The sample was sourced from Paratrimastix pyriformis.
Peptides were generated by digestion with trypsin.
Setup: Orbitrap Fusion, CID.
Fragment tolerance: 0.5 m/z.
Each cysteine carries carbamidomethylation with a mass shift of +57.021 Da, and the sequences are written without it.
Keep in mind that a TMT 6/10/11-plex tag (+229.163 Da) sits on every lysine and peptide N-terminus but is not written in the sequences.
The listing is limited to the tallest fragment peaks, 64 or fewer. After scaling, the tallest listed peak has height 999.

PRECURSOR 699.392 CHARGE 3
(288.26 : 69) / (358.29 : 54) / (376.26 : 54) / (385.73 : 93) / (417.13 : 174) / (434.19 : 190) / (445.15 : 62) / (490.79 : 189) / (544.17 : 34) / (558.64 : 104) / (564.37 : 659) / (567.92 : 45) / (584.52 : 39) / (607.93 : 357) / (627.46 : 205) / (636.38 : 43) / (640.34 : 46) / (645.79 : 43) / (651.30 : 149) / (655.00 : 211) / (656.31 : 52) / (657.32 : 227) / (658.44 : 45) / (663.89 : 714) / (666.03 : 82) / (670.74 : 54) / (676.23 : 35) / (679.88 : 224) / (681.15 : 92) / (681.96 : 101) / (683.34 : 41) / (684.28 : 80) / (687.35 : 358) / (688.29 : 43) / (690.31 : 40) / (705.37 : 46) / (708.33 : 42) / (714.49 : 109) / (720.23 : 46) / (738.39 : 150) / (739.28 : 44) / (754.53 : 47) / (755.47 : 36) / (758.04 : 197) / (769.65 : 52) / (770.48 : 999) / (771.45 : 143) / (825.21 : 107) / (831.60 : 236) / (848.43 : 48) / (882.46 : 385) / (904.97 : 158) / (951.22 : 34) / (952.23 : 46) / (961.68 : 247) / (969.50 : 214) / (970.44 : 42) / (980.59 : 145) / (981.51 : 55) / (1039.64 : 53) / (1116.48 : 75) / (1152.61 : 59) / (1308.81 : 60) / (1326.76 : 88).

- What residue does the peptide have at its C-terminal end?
  That is arginine (R).

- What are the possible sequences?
  * SLNLLPIFSGSSSFEIR | 99%

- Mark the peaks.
  b5 770.48, y12^2 663.89, y4 or b8^2 564.37, y8 882.46, b9^2 607.93, b16^2 961.68, b14-H2O^2 831.60, b4 657.32, b11^2 679.88, y9 969.50, y12-H2O^2 655.00, b10-H2O^2 627.46, b13-H2O^2 758.04, b7^2 490.79, y3 417.13, b15^2 904.97, y6 738.39, y5 651.30, b7 980.59, b5 iso1 771.45, b12-H2O^2 714.49, y7 or y15-H2O^2 825.21, y10^2 558.64, b5^2 385.73, y12 1326.76, y10 1116.48, y2 288.26, b7 iso1 981.51, b4-NH3 640.34, b4 iso1 658.44, y6 iso1 739.28, b10^2 636.38, y9 iso1 970.44, b3 544.17

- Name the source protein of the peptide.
  Coatomer subunit beta (PAPYR_2611, A0ABQ8US33), residues 305 to 321.

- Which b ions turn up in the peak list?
  b3, b4, b5, b7, b9, b10, b11, b15 and b16.

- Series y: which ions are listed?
  y2, y3, y5, y6, y8, y9, y10 and y12.

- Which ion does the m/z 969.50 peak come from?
  m/z 969.50 represents y9, namely the last 9 residues (SGSSSFEIR), charge 1+.